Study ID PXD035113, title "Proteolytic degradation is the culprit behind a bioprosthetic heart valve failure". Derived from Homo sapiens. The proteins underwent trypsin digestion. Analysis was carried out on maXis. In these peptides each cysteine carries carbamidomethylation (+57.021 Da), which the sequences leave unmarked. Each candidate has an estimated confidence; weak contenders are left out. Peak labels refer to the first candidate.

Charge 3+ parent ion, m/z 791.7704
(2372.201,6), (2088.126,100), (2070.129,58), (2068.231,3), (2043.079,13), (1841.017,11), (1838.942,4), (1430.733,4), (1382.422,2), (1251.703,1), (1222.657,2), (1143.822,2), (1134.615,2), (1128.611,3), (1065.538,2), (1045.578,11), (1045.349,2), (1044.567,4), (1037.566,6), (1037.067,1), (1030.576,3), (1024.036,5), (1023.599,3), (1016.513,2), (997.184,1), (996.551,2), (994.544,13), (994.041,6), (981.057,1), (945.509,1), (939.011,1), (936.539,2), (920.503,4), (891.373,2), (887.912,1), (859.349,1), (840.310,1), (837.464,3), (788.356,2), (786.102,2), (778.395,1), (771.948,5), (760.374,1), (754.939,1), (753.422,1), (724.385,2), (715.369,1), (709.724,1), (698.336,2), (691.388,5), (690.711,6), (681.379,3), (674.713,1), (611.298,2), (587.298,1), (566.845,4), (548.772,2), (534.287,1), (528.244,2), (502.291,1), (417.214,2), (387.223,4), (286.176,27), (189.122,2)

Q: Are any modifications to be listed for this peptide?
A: No modifications to list.

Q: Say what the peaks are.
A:
mz,ion
189.122,y2
286.176,y3
387.223,y4
417.214,int. FTPA
534.287,y5
611.298,b5
724.385,b6
771.948,b14++
786.102,p-NH3+++
837.464,b7
920.503,b17++
936.539,b8
994.041,b18++
994.544,b18++ 13C
1037.566,b9
1044.567,b19++
1128.611,b21++
1134.615,y11-H2O
2070.129,b19-H2O
2088.126,b19

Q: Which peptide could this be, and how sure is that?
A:
* LLSHCLLVTLAAHLPAEFTPAV | almost certain

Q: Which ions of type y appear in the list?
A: y2, y3, y4 and y5.

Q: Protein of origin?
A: Hemoglobin subunit alpha (HBA1, P69905), residues 101 to 122.